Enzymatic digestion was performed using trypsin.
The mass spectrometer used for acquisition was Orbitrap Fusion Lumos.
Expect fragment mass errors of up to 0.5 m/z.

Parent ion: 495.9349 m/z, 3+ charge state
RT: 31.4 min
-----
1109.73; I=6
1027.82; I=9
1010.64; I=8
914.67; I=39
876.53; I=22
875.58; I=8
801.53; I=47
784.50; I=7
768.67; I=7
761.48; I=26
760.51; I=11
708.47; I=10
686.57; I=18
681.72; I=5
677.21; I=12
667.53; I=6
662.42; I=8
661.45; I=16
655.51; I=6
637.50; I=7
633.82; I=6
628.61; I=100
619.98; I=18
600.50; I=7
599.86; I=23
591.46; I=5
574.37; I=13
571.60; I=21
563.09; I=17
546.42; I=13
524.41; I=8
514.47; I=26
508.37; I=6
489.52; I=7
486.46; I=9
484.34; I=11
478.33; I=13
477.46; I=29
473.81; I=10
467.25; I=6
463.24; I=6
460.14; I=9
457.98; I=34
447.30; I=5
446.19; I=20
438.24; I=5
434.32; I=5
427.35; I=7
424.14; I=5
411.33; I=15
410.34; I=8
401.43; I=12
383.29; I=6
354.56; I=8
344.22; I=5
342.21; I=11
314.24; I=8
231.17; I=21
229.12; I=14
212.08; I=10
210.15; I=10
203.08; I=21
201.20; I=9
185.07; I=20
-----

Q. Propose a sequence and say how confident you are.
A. {"DDGGNLLNLKEAVK": "99%"}

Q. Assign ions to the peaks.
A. y4 at 446.19 | y5 at 574.37 | y6++ at 344.22 | y7 at 801.53 | y7++ at 401.43 | y8 at 914.67 | y8++ at 457.98 | y9 at 1027.82 | y9++ at 514.47 | y10++ at 571.60 | y11++ at 599.86 | y12++ at 628.61 | b2 at 231.17 | y2-NH3 at 229.12 | y7-NH3 at 784.50 | b13-H2O++ at 661.45 | a2 at 203.08 | y4 iso1 at 447.30

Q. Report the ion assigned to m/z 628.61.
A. m/z: 628.61 | Ion: y12++ | Description: the last 12 residues (GGNLLNLKEAVK), charge 2+

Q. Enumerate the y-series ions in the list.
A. y4, y5, y6, y7, y8, y9, y10, y11 and y12.

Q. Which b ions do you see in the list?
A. b2.